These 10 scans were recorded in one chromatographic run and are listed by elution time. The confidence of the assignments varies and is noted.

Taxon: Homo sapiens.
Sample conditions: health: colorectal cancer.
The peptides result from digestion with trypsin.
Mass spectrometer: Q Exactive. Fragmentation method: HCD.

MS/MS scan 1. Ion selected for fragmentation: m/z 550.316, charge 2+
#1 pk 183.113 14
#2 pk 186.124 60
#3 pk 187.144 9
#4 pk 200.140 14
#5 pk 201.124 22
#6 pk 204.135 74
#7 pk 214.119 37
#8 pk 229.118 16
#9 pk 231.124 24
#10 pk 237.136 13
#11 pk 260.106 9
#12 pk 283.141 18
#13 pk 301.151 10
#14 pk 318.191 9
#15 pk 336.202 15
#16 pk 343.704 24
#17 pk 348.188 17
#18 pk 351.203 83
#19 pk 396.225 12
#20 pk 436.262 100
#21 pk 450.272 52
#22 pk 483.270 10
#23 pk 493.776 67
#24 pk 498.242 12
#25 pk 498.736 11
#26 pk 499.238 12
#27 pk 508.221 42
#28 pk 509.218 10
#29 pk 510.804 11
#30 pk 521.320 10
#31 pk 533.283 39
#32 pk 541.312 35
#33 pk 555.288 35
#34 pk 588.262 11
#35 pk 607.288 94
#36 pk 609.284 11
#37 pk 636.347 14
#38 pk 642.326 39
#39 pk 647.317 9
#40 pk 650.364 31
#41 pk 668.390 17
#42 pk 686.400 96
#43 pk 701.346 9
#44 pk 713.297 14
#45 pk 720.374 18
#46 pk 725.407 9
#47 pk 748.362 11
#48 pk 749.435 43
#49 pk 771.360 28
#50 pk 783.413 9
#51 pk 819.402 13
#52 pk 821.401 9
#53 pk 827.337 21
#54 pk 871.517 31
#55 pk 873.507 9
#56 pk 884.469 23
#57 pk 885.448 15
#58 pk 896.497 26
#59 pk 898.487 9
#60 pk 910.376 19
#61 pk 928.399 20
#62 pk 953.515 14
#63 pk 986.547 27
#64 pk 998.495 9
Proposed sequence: LDGKHVVFGK
Confidence in the match: confident
Alternative assignments: nothing close
Identified fragments: y2-H2O = 186.12 | a2 = 201.12 | y2 = 204.14 | b2 = 229.12 | int(HV) = 237.14 | int(DGK) = 301.15 | int(HVV) = 336.20 | y6(2+) = 343.70 | y3 = 351.20 | b4-H2O = 396.23 | y8(2+) = 436.26 | y4 = 450.27 | int(HVVF) = 483.27 | y9(2+) = 493.78 | b5-H2O = 533.28 | p-H2O(2+) = 541.31 | b6 = 650.36 | y6 = 686.40 | b7 = 749.44 | y8 = 871.52 | b8 = 896.50 | b9 = 953.52 | y9 = 986.55

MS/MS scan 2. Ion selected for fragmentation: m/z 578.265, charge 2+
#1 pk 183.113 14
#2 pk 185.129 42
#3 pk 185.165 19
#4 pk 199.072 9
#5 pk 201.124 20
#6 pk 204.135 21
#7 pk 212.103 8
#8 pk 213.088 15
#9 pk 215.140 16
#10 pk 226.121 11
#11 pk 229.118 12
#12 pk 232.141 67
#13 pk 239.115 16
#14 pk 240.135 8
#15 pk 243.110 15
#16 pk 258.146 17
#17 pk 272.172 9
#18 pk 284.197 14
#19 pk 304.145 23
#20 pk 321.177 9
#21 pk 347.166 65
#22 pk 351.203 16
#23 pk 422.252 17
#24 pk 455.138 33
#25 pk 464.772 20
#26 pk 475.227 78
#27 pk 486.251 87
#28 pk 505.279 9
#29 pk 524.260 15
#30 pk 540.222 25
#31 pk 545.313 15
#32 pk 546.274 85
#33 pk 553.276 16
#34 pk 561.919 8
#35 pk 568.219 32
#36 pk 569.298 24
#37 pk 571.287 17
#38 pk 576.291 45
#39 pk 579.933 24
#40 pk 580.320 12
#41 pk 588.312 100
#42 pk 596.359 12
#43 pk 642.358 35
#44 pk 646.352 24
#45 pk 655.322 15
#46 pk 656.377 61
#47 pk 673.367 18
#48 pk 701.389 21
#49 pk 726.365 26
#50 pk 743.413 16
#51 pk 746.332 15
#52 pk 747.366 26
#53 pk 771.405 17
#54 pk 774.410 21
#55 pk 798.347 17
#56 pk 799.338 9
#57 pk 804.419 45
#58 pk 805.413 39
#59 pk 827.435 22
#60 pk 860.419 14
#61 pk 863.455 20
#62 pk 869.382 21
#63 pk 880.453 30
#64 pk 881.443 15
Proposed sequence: M[+15.9949]RC[+47.9847]ILQDGR
Confidence in the match: fairly confident
Alternative assignments: nothing close
Identified fragments: y2 = 232.14 | b2 = 304.15 | y3 = 347.17 | y6(2+) = 351.20 | b3 = 455.14 | y4 = 475.23 | b4 = 568.22 | y5-NH3 = 571.29 | y5 = 588.31 | y6 = 701.39

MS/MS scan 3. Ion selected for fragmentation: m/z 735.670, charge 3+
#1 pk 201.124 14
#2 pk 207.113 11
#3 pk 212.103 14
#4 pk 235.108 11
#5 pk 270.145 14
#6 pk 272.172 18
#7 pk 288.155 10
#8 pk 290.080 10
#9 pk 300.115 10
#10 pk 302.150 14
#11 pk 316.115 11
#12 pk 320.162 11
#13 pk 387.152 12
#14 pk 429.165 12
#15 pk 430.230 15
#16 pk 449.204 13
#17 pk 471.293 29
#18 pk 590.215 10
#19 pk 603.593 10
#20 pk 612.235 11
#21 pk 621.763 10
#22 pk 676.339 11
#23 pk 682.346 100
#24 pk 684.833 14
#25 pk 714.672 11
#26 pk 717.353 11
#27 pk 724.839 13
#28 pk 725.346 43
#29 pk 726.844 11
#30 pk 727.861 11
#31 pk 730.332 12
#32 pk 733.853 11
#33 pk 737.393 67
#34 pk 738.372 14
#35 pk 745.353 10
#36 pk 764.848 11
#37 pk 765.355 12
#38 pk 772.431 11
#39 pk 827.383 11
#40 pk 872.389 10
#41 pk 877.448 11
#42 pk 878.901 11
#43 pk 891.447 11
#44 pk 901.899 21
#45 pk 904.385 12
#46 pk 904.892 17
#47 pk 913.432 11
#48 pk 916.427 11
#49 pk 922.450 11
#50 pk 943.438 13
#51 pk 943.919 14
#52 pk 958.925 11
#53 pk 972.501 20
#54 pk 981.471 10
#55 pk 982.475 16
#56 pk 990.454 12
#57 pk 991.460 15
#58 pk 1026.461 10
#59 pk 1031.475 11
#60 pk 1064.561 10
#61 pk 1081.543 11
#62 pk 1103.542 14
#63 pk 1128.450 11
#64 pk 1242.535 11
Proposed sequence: K[+27.9949]YEDIC[+57.0215]PSTHNM[+15.9949]DVPNIK
Confidence in the match: doubtful
Alternative assignments: nothing close
Identified fragments: b2-H2O = 302.15 | b2 = 320.16 | b3 = 449.20 | y4 = 471.29 | b10-NH3(2+) = 621.76 | y12(2+) = 684.83 | y13(2+) = 764.85 | y13(2+) iso1 = 765.36 | y15(2+) = 878.90

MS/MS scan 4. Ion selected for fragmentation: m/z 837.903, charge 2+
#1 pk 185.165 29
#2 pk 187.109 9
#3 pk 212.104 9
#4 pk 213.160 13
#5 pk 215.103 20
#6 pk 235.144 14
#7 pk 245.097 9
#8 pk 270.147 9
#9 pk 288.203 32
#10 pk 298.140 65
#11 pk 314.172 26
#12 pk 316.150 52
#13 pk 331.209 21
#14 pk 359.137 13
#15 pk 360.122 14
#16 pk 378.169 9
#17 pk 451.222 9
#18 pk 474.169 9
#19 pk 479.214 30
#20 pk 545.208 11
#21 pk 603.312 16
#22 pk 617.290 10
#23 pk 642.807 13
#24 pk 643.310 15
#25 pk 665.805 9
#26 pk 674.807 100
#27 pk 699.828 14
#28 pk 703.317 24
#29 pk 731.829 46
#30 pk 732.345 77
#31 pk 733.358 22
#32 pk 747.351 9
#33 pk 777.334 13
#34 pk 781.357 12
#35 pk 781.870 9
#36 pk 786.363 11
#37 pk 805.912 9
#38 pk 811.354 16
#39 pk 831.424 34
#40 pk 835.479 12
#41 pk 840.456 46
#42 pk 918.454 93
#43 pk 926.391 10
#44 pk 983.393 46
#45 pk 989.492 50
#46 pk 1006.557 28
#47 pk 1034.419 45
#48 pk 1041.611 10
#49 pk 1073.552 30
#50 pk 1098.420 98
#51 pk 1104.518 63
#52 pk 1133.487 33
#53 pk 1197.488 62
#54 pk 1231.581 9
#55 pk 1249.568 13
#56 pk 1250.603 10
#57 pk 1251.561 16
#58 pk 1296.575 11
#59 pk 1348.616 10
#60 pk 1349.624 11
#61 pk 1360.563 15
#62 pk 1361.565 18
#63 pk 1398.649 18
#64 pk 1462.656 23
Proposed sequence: LVGGPM[+15.9949]DASVEE[+14.0157]EGVR
Confidence in the match: tentative
Alternative assignments: LVGGPM[+15.9949]DASVEEE[+14.0157]GVR, tentative
The doubt is over which residue is modified.
Identified fragments for the first candidate: a2 = 185.17 | int(GGP) = 212.10 | b2 = 213.16 | int(SVE-H2O) = 298.14 | int(SVE) = 316.15 | y3 = 331.21 | int(GGPM[+15.9949]) = 359.14 | int(PM[+15.9949]D) = 360.12 | y8-NH3(2+) = 451.22 | y5 = 603.31 | y12-CH4SO(2+) = 642.81 | y12-CH4SO(2+) iso1 = 643.31 | y12-H2O(2+) = 665.81 | y12(2+) = 674.81 | y14-CH4SO(2+) = 699.83 | y13(2+) = 703.32 | y14(2+) = 731.83 | y15(2+) = 781.36 | y7 = 831.42 | y8 = 918.45 | y9 = 989.49 | y10 = 1104.52 | y11 = 1251.56 | y12 = 1348.62 | y12 iso1 = 1349.62 | y14-CH4SO = 1398.65 | y14 = 1462.66

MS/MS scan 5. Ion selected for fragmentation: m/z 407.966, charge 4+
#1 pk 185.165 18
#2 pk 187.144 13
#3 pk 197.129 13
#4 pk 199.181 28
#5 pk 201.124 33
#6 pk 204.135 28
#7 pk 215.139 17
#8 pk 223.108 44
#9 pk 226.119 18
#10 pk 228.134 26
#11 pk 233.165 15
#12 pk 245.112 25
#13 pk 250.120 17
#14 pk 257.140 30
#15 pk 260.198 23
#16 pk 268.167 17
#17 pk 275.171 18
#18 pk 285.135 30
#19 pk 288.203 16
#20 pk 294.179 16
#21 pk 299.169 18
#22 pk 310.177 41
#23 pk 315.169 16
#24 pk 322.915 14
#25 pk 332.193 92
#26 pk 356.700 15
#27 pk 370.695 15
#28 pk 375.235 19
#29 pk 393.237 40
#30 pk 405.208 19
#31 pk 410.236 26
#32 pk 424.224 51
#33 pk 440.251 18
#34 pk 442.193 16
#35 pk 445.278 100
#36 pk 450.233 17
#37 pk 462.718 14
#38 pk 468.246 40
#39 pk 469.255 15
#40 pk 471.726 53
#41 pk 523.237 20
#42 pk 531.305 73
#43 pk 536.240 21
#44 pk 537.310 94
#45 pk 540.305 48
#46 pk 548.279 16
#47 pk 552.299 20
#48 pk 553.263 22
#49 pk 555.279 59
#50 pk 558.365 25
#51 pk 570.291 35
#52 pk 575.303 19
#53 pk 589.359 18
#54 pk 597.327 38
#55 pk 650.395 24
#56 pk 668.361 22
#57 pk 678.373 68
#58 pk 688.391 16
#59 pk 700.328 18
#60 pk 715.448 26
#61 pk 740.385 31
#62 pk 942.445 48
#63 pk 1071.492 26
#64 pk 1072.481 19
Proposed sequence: RHVFGE[+14.0157]SDELIGQK
Confidence in the match: fairly confident
Alternative assignments: nothing close
Identified fragments: y2 = 275.17 | b5(2+) = 299.17 | y3-NH3 = 315.17 | y3 = 332.19 | b6(2+) = 370.70 | b3 = 393.24 | b7-H2O(2+) = 405.21 | y4 = 445.28 | b8-H2O(2+) = 462.72 | b8(2+) = 471.73 | b4 = 540.31 | y5 = 558.37 | b5 = 597.33 | b6 = 740.39 | b8 = 942.45 | b9 = 1071.49

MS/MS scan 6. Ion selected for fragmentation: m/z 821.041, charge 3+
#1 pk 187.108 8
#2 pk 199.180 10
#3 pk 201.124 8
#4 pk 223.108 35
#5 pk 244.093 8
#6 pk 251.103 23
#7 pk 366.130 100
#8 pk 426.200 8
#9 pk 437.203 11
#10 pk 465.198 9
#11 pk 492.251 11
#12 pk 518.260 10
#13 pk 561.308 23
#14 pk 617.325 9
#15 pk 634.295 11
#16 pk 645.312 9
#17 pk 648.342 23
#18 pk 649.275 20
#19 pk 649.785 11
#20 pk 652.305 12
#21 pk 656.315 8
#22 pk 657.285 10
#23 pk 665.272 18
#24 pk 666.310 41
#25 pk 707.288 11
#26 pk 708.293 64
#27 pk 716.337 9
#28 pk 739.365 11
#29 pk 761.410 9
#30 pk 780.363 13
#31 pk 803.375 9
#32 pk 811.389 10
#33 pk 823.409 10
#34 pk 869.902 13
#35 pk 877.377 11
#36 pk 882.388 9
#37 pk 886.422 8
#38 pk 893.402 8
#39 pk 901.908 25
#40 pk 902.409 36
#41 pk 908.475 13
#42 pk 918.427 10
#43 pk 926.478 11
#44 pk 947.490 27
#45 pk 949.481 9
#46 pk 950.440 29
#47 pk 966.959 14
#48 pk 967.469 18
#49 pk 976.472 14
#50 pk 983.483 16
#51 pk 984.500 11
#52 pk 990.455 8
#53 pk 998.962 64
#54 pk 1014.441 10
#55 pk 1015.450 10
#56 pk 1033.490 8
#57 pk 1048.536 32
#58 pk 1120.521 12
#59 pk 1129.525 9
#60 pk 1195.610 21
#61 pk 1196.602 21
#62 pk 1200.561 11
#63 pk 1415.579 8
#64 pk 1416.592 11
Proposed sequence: SYDVPPPPM[+15.9949]EPDHPFYS[+27.9949]NISK
Confidence in the match: doubtful
Alternative assignments: SYDVPPPPM[+15.9949]EPDHPFYSNIS[+27.9949]K, doubtful
The doubt is over which residue is modified.
Identified fragments for the first candidate: a2 = 223.11 | b2 = 251.10 | b3 = 366.13 | a4 = 437.20 | b4 = 465.20 | y8(2+) = 492.25 | y6 = 739.37 | y15-NH3(2+) = 893.40 | y15(2+) = 901.91 | y15(2+) iso1 = 902.41 | y16(2+) = 950.44 | y17-CH4SO(2+) = 966.96 | y17-CH4SO(2+) iso1 = 967.47 | y8 = 983.48 | y17-NH3(2+) = 990.46 | y17(2+) = 998.96

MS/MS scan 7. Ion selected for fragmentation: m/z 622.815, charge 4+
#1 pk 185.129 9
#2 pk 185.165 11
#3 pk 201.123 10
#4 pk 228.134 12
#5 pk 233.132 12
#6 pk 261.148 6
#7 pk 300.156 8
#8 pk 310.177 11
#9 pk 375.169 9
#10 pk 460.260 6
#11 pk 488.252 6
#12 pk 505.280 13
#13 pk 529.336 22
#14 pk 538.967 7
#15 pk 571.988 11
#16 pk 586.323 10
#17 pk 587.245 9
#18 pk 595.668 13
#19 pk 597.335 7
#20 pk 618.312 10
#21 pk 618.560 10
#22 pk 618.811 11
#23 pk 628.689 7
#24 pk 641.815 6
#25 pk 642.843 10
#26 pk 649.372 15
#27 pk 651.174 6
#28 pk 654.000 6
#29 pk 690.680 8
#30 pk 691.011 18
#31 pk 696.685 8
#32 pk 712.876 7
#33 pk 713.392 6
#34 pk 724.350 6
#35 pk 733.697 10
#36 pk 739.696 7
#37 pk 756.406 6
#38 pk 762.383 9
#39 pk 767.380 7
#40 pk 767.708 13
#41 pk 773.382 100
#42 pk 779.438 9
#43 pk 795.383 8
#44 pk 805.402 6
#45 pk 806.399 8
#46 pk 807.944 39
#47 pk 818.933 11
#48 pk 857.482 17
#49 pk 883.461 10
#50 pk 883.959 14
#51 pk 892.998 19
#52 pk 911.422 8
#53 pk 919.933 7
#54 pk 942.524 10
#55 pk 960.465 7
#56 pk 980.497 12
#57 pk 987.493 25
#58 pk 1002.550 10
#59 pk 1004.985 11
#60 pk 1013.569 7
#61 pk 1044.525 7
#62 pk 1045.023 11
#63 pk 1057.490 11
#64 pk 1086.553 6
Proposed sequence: AVTEQGHELSNEERN[+0.9840]LLSVAYK
Confidence in the match: leaning
Alternative assignments: AVTEQGHELSN[+0.9840]EERNLLSVAYK, doubtful
The doubt is over which residue is modified.
Identified fragments for the first candidate: y2 = 310.18 | y10(2+) = 597.34 | p-H2O(4+) = 618.31 | p-NH3(4+) = 618.56 | p-NH3(4+) iso1 = 618.81 | y17(3+) = 654.00 | y18(3+) = 696.69 | y19(3+) = 739.70 | y13(2+) = 762.38 | y20(3+) = 773.38 | y21(3+) = 806.40 | y14(2+) = 818.93 | y15(2+) = 883.46 | y15(2+) iso1 = 883.96 | y17(2+) = 980.50 | b18(2+) = 1004.99 | y18(2+) = 1044.53 | y18(2+) iso1 = 1045.02

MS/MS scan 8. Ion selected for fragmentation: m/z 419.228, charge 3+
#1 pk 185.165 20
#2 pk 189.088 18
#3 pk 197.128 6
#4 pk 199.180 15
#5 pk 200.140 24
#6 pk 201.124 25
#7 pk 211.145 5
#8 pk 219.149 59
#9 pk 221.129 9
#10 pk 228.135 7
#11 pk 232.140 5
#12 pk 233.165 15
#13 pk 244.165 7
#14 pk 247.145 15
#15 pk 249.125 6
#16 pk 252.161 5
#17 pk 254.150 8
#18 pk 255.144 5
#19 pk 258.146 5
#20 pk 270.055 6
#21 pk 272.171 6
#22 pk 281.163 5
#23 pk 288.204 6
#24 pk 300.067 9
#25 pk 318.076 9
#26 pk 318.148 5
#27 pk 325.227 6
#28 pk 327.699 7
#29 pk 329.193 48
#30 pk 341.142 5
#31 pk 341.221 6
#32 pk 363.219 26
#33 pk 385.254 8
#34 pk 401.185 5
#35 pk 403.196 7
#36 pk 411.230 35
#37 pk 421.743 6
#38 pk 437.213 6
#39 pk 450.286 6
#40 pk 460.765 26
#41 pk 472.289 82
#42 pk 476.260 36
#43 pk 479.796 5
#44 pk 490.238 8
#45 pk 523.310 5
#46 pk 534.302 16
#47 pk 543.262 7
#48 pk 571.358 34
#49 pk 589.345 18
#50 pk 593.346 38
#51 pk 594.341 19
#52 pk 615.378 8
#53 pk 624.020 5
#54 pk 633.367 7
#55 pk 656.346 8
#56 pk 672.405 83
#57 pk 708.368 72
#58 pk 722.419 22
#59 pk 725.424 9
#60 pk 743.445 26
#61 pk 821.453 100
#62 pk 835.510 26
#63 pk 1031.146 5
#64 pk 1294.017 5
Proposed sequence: STFVLDE[+14.0157]FKR
Confidence in the match: fairly confident
Alternative assignments: nothing close
Identified fragments: b2 = 189.09 | b3-H2O = 318.15 | y6(2+) = 411.23 | y3 = 450.29 | y7(2+) = 460.77 | y8(2+) = 534.30 | y4 = 593.35 | y5 = 708.37 | y6 = 821.45

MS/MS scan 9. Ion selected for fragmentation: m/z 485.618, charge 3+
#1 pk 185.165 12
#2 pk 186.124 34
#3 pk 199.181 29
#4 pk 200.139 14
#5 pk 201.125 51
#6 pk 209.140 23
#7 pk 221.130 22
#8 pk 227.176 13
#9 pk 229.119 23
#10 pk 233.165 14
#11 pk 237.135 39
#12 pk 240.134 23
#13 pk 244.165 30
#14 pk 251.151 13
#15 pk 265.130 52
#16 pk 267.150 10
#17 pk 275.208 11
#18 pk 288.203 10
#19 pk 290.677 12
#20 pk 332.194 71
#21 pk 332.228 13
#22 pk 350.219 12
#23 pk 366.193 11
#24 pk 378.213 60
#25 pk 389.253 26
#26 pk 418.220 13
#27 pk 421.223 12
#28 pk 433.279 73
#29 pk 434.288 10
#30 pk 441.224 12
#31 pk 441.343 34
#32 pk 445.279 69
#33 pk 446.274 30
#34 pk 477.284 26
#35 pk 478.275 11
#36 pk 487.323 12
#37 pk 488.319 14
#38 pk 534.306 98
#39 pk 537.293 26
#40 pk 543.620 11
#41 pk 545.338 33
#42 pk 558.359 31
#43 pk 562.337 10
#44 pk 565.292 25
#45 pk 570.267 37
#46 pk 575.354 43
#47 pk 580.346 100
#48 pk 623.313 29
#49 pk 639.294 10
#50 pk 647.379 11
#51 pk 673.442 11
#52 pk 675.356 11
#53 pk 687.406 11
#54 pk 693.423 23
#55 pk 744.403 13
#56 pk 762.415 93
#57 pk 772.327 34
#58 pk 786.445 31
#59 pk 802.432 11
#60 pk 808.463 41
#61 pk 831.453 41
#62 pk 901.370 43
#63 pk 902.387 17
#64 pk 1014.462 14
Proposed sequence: [+27.9949]-VHLVGIDIFTGKK
Confidence in the match: fairly confident
Alternative assignments: nothing close
Identified fragments: a2 = 237.14 | b2 = 265.13 | y2 = 275.21 | y5(2+) = 290.68 | y3 = 332.23 | a3 = 350.22 | b3 = 378.21 | y4 = 433.28 | b4 = 477.28 | b5 = 534.31 | y5-H2O = 562.34 | y5 = 580.35 | b6 = 647.38 | y6 = 693.42 | b7-H2O = 744.40 | b7 = 762.42 | y7 = 808.46

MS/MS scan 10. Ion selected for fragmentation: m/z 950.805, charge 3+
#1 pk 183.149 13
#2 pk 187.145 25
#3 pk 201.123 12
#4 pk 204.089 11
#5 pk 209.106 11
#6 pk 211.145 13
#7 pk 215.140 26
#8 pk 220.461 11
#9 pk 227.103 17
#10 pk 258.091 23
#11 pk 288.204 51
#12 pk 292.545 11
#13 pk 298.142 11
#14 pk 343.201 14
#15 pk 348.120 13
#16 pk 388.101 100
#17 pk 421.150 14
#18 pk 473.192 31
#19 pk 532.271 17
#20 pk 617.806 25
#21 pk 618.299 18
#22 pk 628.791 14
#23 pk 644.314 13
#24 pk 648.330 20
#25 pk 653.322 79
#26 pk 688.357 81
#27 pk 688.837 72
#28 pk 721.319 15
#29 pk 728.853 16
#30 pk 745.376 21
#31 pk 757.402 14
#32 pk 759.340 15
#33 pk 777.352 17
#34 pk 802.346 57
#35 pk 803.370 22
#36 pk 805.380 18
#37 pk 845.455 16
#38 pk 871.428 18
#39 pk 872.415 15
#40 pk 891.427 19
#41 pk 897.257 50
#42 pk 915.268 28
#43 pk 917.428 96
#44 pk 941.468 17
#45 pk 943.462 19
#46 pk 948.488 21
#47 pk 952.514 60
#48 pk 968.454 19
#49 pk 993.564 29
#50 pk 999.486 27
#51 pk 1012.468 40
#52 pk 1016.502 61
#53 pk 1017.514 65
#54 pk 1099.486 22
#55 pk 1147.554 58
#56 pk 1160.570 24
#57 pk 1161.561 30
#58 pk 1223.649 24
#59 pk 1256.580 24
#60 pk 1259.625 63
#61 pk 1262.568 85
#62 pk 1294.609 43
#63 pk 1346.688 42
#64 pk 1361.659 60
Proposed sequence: TLGLYGKDQQ[+0.9840]EAALVDMVNDGVEDLR
Confidence in the match: tentative
Alternative assignments: TLGLYGKDQ[+0.9840]QEAALVDMVNDGVEDLR, tentative
The doubt is over which residue is modified.
Identified fragments for the first candidate: a2 = 187.15 | b2 = 215.14 | y2 = 288.20 | y4 = 532.27 | b11(2+) = 617.81 | b12-H2O(2+) = 644.31 | b12(2+) = 653.32 | y6 = 688.36 | b13(2+) = 688.84 | y13-H2O(2+) = 728.85 | b14(2+) = 745.38 | y8 = 917.43 | y9-NH3 = 999.49 | y9 = 1016.50 | y9 iso1 = 1017.51 | y10 = 1147.55 | y11 = 1262.57 | y12 = 1361.66